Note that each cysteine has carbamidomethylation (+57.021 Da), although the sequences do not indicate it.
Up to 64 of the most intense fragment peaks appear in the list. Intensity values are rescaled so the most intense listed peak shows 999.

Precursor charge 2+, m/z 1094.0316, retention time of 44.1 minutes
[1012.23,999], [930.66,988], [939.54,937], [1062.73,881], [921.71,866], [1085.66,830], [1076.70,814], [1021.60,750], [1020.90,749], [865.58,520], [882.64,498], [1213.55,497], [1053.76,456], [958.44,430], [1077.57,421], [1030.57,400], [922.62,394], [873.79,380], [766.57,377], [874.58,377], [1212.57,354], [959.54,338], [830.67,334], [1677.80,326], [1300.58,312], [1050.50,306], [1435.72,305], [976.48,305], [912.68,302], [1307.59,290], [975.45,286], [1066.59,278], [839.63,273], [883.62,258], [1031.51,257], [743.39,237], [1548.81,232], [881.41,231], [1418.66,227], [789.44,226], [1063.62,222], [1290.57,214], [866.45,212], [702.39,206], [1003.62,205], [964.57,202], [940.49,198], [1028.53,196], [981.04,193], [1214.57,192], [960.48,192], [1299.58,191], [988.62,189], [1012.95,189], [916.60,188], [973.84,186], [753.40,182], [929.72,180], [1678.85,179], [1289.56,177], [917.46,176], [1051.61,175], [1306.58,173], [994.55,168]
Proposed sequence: QILM[+15.9949]EEKSPSFQLESLYE
Assignment confidence: confident, 99%
Theoretical neutral mass: 2186.0453 Da
Precursor mass error: +1.5 ppm
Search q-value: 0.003
Precursor neutral mass: 2186.049 Da
Cleavage: one end was not made by the enzyme
Order taken from the database: Q1-K7, P9-S10, L13-S15, L16-E18
Ions assigned:
753.40: y6
881.41: y7 +Q
1028.53: y8 +F
1212.57: y10 +PS
1299.58: y11 +S
975.45: b8
1306.58: b11 +PSF
882.64: b15²⁺
743.39: b6-NH3
958.44: b8-NH3
1289.56: b11-NH3
959.54: b8-NH3 isotope

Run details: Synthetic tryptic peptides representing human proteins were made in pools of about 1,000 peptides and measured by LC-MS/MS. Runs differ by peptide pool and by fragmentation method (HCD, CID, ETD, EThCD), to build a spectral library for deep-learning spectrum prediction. The sample: run type: standard; material: synthetic tryptic peptide pool. The mass spectrometer used was Orbitrap Fusion ETD, with CID as the fragmentation method. Fragment masses are of low resolution, good to about 0.5 m/z. Source: synthetic peptides.